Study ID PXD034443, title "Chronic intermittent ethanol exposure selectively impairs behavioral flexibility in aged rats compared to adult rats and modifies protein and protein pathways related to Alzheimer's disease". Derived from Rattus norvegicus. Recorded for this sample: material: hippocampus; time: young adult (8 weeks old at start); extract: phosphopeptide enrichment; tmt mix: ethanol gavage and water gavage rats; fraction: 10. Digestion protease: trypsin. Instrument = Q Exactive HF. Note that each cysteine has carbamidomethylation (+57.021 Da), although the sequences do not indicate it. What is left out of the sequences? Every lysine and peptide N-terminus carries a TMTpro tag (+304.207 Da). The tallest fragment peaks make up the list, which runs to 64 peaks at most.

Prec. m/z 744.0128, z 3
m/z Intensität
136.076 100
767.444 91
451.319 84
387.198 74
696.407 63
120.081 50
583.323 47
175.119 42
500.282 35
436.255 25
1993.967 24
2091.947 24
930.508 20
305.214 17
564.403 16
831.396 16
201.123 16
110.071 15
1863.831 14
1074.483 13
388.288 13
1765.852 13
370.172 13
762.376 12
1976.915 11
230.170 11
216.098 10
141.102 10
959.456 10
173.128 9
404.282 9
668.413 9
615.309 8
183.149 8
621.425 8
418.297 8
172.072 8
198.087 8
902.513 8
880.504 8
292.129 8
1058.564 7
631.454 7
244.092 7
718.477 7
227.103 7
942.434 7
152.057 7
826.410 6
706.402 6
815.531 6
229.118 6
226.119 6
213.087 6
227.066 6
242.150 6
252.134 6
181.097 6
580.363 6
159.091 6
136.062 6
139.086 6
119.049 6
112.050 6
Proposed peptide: MFLAYQDQS[+79.9663]FDIPDR
Confidence: 99%
PTMs: phosphorylation on S9
Formula: C91[13C]7H146N21[15N]2O32PS
Theoretical neutral mass: 2229.0138 Da
Error: +1.2 ppm
Cleavages seen: 11 of 14
Order taken from the database: D7-S9, P13-D14
Fragment matches: 136.076 [immonium Y]; 767.444 [b4]; 387.198 [y3]; 696.407 [b3]; 120.081 [immonium F]; 583.323 [b2]; 175.119 [y1]; 500.282 [y4]; 436.255 [b1]; 930.508 [b5]; 305.214 [whole tag]; 831.396 [y7-H3PO4]; 201.123 [internal-DI-CO]; 1074.483 [y9-H3PO4]; 370.172 [y3-NH3]; 762.376 [y6]; 216.098 [internal-QD-CO]; 959.456 [y8-H3PO4]; 668.413 [a3]; 615.309 [y5]; 902.513 [a5]; 292.129 [internal-YQ]; 1058.564 [b6]; 244.092 [internal-QD]; 229.118 [internal-DI]; 213.087 [internal-PD]